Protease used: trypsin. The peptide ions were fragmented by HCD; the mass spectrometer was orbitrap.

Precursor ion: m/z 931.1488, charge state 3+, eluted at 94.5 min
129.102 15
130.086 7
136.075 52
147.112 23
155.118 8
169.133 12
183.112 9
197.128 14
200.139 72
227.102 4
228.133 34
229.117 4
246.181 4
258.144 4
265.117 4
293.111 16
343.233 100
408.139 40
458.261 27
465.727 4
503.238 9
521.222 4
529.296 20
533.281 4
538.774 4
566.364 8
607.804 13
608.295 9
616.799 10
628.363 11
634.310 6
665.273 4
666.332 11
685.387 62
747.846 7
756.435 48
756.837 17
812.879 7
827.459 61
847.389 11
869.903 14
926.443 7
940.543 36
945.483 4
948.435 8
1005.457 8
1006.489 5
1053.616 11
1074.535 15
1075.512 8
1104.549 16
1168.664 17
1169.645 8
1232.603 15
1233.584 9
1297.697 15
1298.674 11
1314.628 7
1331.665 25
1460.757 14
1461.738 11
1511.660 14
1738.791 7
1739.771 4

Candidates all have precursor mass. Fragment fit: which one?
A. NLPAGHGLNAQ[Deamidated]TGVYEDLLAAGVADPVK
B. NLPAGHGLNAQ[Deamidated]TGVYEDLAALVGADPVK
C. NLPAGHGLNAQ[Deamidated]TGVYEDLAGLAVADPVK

Option: A; peptide: NLPAGHGLNAQ[Deamidated]TGVYEDLLAAGVADPVK. Matched fragment ions of the b and y series: 23 for A, 21 for B and 21 for C.

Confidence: 90%
Lower-ranked matches: NLPAGHGLN[Deamidated]AQTGVYEDLLAAGVADPVK - 5%
Fragment ions under the best match: 129.102 is y1-H2O; 130.086 is y1-NH3; 136.075 is imm Y; 147.112 is y1; 169.133 is internal PV-CO; 197.128 is internal PV; 200.139 is a2; 228.133 is b2; 229.117 is internal DL; 246.181 is y2; 258.144 is internal TGV; 265.117 is internal YE-CO; 293.111 is internal YE; 343.233 is y3; 408.139 is internal YED; 458.261 is y4; 521.222 is internal YEDL; 529.296 is y5; 533.281 is internal PAGHGL; 607.804 is b13-H2O++; 608.295 is b13-NH3++; 616.799 is b13++; 628.363 is y6; 666.332 is b14++; 685.387 is y7; 827.459 is y9; 869.903 is b17++; 926.443 is b18++; 940.543 is y10; 945.483 is b10; 1053.616 is y11; 1074.535 is b11; 1168.664 is y12; 1232.603 is b13; 1297.697 is y13; 1314.628 is b14-NH3; 1331.665 is b14; 1460.757 is y14; 1738.791 is b17